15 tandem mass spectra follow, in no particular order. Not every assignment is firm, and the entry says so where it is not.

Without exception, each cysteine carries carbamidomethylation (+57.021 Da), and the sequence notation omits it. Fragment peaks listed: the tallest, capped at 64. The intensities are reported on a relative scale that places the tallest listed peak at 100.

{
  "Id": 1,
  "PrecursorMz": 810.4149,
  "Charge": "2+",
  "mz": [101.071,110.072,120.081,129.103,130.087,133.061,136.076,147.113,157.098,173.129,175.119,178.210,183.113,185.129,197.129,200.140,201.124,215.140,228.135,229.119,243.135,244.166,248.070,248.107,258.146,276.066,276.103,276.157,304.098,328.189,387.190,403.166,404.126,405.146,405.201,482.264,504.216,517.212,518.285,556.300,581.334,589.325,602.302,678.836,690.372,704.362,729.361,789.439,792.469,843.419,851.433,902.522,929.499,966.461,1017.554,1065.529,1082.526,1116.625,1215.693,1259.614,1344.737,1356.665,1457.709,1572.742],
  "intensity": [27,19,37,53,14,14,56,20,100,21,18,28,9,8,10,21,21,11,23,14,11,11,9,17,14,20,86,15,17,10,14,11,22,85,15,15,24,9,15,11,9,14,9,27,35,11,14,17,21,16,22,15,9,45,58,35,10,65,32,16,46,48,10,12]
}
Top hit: [Acetyl]-TMEVVDLVTAIEEK selected as M+1
Assignment confidence: firm, 99%
Fragment matches: 129.103 is y1-H2O, 130.087 is y1-NH3, 147.113 is y1, 258.146 is y2-H2O, 276.157 is y2, 328.189 is int EVV, 387.190 is y3-H2O, 405.201 is y3, 518.285 is y4, 589.325 is y5, 690.372 is y6, 789.439 is y7, 902.522 is y8, 1017.554 is y9, 1116.625 is y10, 1215.693 is y11, 1344.737 is y12

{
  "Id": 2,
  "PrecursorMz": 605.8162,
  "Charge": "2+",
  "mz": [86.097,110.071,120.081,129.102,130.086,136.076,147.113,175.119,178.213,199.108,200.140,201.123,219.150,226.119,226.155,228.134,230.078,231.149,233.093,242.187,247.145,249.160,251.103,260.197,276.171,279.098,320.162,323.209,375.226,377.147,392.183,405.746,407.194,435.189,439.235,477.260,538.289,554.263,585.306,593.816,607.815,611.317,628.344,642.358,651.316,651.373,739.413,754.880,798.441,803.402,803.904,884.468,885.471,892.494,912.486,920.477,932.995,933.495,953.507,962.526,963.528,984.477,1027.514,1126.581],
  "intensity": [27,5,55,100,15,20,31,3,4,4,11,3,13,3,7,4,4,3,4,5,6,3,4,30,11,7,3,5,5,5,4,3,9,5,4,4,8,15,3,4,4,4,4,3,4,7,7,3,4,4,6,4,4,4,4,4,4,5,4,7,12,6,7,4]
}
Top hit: KFYN[Deamidated]ANNPLK selected as M+1
Assignment confidence: fair, 80%
Close rivals: KFYNAN[Deamidated]NPLK selected as M+1 (speculative, 10%)
Fragment matches for the first candidate: 86.097 is immonium L/I, 120.081 is immonium F, 129.102 is y1-H2O, 130.086 is y1-NH3, 136.076 is immonium Y, 147.113 is y1, 242.187 is y2-H2O, 260.197 is y2, 276.171 is b2, 439.235 is b3, 554.263 is b4

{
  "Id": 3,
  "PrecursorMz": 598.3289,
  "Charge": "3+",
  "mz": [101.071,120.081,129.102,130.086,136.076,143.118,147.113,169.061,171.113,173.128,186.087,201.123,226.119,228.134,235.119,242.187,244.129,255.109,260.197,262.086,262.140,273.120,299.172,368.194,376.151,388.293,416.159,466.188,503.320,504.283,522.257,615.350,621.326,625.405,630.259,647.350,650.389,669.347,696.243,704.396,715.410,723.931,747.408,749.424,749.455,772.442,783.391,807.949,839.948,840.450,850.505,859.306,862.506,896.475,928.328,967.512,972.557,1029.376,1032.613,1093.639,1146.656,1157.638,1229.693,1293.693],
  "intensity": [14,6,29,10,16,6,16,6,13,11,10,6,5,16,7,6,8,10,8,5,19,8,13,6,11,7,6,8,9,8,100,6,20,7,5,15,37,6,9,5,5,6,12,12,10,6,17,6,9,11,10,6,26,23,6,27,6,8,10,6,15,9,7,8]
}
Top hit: IGQSIM[Oxidation]NGIIKVPYDK selected as M+1
Assignment confidence: firm, 99%
Fragment matches: 101.071 is immonium Q, 129.102 is y1-H2O, 130.086 is y1-NH3, 136.076 is immonium Y, 143.118 is a2, 147.113 is y1, 171.113 is b2, 173.128 is int SI-CO, 186.087 is int GQ, 201.123 is int SI, 242.187 is int IK, 244.129 is y2-H2O, 255.109 is int GQS-H2O, 262.086 is int M[Oxidation]N, 262.140 is y2, 273.120 is int GQS, 299.172 is b3, 368.194 is b4-H2O, 376.151 is int PYD, 522.257 is y4, 615.350 is y11-CH4SO^2, 621.326 is y5, 647.350 is y11^2, 715.410 is y13-CH4SO^2, 747.408 is y13^2, 749.424 is y6, 807.949 is y15-CH4SO^2, 839.948 is y15^2, 840.450 is y15^2 isotope, 862.506 is y7, 1032.613 is y9, 1146.656 is y10, 1229.693 is y11-CH4SO, 1293.693 is y11

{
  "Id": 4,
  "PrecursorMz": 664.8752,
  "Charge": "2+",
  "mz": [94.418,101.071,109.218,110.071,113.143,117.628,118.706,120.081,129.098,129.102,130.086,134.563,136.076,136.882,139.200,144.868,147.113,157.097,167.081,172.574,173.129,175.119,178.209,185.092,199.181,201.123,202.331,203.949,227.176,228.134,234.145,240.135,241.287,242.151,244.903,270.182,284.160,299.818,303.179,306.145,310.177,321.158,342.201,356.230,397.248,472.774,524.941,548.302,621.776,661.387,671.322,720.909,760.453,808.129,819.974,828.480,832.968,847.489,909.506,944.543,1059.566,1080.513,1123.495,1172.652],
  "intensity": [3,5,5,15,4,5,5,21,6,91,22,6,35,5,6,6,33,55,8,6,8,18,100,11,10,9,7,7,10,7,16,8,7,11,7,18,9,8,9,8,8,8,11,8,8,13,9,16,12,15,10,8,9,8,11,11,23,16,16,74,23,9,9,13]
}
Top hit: [Acetyl]-LLDPSVISNLSK selected as M+1
Assignment confidence: good, 90%
Fragment matches: 129.102 is y1-H2O, 130.086 is y1-NH3, 147.113 is y1, 234.145 is y2, 284.160 is int PSV, 397.248 is int PSVI, 472.774 is y9^2, 548.302 is y5, 661.387 is y6, 760.453 is y7, 847.489 is y8, 944.543 is y9, 1059.566 is y10, 1172.652 is y11

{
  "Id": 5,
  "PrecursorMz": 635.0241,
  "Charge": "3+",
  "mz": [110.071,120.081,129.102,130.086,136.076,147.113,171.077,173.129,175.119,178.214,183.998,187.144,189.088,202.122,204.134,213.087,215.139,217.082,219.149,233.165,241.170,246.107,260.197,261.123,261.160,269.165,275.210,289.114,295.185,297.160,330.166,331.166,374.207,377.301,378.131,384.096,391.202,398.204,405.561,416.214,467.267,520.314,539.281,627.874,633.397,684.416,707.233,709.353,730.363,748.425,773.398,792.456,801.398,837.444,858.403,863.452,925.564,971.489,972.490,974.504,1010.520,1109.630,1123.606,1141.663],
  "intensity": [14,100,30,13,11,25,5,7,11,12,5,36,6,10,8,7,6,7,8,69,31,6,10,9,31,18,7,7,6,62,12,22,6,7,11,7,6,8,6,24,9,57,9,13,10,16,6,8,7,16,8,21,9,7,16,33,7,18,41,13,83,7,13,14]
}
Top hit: unassigned

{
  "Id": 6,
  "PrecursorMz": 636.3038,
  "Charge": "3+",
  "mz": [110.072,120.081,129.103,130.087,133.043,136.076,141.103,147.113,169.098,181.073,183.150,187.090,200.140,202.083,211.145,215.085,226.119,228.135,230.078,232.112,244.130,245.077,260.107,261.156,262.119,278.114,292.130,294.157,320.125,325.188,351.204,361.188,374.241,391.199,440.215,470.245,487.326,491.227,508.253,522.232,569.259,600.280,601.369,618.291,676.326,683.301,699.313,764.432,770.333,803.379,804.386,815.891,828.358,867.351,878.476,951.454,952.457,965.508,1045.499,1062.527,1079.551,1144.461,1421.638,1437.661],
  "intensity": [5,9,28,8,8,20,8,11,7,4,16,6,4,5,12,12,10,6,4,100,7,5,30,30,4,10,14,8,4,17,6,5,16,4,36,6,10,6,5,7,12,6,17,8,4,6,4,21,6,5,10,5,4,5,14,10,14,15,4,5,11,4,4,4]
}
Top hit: CVPLNDENSNYNLLNK
Assignment confidence: firm, 99%
Fragment matches: 129.103 is y1-H2O, 130.087 is y1-NH3, 133.043 is a1, 136.076 is immonium Y, 147.113 is y1, 183.150 is int PL-CO, 200.140 is int LN-CO, 202.083 is int NS, 211.145 is int PL, 228.135 is int LN, 230.078 is int ND, 232.112 is a2, 244.130 is y2-NH3, 245.077 is int DE, 260.107 is b2, 261.156 is y2, 278.114 is int NY, 325.188 is int PLN, 374.241 is y3, 391.199 is int YNL, 440.215 is int PLND, 470.245 is b4, 487.326 is y4, 569.259 is int PLNDE, 601.369 is y5, 683.301 is int PLNDEN, 699.313 is b6, 764.432 is y6, 815.891 is y14-NH3^2, 828.358 is b7, 878.476 is y7, 965.508 is y8, 1062.527 is y9-NH3, 1079.551 is y9, 1437.661 is y12

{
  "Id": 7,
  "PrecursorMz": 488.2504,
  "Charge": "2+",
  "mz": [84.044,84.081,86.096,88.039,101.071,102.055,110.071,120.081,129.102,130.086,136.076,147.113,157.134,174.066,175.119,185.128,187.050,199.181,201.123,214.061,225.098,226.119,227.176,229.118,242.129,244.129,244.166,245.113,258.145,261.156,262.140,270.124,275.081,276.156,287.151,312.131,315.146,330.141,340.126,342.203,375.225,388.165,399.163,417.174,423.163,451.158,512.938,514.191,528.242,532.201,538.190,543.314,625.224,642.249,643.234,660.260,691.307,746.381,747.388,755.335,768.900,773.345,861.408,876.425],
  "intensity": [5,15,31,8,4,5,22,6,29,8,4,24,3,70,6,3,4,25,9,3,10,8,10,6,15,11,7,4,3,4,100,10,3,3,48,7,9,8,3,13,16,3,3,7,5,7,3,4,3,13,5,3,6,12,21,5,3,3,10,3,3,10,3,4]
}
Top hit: no peptide assigned

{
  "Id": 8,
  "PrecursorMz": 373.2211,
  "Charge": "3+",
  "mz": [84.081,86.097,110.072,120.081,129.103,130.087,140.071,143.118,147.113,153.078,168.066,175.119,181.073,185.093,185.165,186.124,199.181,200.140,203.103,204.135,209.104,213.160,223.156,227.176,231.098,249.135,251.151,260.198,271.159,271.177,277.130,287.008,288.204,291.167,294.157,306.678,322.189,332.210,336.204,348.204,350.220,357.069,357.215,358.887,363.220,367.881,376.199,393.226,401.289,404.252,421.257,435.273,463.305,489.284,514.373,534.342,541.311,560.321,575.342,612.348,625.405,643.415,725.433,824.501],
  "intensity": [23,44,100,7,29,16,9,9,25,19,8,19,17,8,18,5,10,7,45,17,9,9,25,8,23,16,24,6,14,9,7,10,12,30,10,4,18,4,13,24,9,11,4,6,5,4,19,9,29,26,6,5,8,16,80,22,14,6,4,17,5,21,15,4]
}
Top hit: [Acetyl]-HIVLAHLSGK selected as M+1
Assignment confidence: good, 90%
Fragment matches: 84.081 is immonium K-NH3, 86.097 is immonium L/I, 110.072 is immonium H, 129.103 is y1-H2O, 130.087 is y1-NH3, 147.113 is y1, 186.124 is y2-H2O, 204.135 is y2, 271.159 is y5^2, 291.167 is y3, 306.678 is y6^2, 322.189 is int LAH, 348.204 is b6-H2O^2, 363.220 is y7^2, 404.252 is y4, 421.257 is int VLAH, 435.273 is int LAHL, 541.311 is y5, 612.348 is y6, 725.433 is y7, 824.501 is y8

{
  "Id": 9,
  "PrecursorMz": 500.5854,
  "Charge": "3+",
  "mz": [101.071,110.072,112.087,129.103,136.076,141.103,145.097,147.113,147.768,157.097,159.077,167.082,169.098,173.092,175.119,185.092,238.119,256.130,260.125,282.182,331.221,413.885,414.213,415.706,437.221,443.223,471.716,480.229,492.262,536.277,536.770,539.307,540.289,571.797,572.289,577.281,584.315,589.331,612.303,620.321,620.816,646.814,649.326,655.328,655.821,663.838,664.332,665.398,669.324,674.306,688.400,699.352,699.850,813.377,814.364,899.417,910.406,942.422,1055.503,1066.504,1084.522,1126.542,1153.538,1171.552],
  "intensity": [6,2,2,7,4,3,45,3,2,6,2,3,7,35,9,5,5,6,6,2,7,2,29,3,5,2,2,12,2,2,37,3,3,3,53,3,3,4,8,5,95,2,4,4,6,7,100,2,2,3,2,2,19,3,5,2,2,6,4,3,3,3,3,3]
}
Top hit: TASPALQN[Deamidated]CPQRR
Assignment confidence: fair, 65%
Close rivals: TASPALQ[Deamidated]NCPQRR (speculative, 15%); TASPALQNCPQ[Deamidated]RR (speculative, 15%)
Fragment matches for the first candidate: 101.071 is immonium Q, 112.087 is immonium R-NH3, 141.103 is int PA-CO, 145.097 is a2, 157.097 is int SP-CO, 159.077 is int AS, 167.082 is int SP-H2O, 169.098 is int PA, 173.092 is b2, 175.119 is y1, 185.092 is int SP, 238.119 is int ASP-H2O, 256.130 is int ASP, 260.125 is b3, 282.182 is int PAL, 331.221 is y2, 414.213 is y10^3, 443.223 is y11^3, 471.716 is y7-NH3^2, 480.229 is y7^2, 536.770 is y8^2, 539.307 is y4-NH3, 572.289 is y9^2, 612.303 is y10-NH3^2, 620.816 is y10^2, 655.328 is y11-H2O^2, 655.821 is y11-NH3^2, 664.332 is y11^2, 699.850 is y12^2, 814.364 is y6-NH3, 942.422 is y7-NH3, 1055.503 is y8-NH3, 1126.542 is y9-NH3

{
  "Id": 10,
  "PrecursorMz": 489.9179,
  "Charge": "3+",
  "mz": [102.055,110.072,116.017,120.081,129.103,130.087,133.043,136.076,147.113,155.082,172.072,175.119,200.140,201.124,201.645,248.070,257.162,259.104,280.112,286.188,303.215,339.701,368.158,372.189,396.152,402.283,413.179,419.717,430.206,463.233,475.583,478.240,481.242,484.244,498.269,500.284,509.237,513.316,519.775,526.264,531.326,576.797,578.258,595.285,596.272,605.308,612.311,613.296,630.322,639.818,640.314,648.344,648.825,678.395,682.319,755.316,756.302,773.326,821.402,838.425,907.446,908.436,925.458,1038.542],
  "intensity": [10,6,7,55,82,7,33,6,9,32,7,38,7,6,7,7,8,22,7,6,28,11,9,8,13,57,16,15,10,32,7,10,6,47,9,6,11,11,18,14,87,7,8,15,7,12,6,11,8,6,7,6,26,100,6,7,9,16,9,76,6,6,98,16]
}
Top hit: no confident match

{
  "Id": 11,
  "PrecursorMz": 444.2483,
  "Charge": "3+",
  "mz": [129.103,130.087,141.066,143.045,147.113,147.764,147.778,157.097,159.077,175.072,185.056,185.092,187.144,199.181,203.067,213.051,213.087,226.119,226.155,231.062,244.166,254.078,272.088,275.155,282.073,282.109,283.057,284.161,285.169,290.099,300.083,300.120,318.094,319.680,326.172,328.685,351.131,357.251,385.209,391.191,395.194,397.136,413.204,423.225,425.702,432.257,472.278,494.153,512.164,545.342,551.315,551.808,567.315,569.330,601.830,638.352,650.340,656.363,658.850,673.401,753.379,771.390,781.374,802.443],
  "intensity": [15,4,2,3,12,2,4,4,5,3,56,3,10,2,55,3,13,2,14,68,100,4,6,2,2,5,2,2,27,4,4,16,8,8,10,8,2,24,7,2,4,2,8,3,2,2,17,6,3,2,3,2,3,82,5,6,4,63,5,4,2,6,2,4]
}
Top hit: no confident match

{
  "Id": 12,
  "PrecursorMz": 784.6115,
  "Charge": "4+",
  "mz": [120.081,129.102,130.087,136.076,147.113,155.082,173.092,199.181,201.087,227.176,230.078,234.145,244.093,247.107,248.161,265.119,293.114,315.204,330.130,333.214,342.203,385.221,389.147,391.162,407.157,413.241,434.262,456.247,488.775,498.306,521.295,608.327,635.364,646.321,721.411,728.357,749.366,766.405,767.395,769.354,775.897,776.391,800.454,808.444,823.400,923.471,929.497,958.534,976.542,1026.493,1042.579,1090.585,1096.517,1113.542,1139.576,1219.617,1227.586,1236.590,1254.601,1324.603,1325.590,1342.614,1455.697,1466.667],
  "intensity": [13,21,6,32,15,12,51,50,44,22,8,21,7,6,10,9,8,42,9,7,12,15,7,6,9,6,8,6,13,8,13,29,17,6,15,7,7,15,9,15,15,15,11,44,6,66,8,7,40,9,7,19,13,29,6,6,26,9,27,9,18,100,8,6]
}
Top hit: no confident match

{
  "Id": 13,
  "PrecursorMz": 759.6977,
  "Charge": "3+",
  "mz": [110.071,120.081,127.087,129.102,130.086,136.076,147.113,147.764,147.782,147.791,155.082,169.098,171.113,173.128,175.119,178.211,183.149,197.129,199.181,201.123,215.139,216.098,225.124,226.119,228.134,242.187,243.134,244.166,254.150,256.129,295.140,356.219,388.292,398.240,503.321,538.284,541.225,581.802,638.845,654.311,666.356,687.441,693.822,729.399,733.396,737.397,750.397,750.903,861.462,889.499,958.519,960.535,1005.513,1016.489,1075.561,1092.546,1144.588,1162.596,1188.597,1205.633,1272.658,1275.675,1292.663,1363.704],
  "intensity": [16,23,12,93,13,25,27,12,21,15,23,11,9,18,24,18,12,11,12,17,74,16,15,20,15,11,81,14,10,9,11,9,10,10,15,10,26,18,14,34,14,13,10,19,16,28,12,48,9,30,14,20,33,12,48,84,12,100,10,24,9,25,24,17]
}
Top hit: no peptide assigned

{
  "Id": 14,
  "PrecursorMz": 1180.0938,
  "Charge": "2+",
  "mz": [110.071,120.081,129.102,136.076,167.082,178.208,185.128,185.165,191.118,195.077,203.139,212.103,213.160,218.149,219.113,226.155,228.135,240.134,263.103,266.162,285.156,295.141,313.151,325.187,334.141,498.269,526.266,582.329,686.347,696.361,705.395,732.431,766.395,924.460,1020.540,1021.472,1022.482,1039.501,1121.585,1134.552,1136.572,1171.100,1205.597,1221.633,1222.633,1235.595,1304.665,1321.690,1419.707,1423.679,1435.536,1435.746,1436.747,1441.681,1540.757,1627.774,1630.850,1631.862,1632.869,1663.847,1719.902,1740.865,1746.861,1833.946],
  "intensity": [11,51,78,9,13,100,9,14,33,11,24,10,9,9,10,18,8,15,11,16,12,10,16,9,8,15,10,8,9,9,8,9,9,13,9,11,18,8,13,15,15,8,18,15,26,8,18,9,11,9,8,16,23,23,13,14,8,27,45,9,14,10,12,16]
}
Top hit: no reliable match

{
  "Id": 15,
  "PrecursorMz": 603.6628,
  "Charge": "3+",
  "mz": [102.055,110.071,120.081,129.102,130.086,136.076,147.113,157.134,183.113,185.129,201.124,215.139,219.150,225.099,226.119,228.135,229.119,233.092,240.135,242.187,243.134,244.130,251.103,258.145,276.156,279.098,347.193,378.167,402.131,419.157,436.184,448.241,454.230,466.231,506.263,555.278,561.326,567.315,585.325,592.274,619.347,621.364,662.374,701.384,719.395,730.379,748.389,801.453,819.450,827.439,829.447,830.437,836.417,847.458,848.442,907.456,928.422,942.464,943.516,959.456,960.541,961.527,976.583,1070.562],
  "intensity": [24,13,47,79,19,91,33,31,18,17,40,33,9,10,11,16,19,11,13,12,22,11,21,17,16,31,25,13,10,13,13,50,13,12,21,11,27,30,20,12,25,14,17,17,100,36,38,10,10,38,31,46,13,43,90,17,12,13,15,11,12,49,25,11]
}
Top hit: none found

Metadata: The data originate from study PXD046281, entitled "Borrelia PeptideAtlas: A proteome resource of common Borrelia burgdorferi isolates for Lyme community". The sample comes from Borreliella burgdorferi. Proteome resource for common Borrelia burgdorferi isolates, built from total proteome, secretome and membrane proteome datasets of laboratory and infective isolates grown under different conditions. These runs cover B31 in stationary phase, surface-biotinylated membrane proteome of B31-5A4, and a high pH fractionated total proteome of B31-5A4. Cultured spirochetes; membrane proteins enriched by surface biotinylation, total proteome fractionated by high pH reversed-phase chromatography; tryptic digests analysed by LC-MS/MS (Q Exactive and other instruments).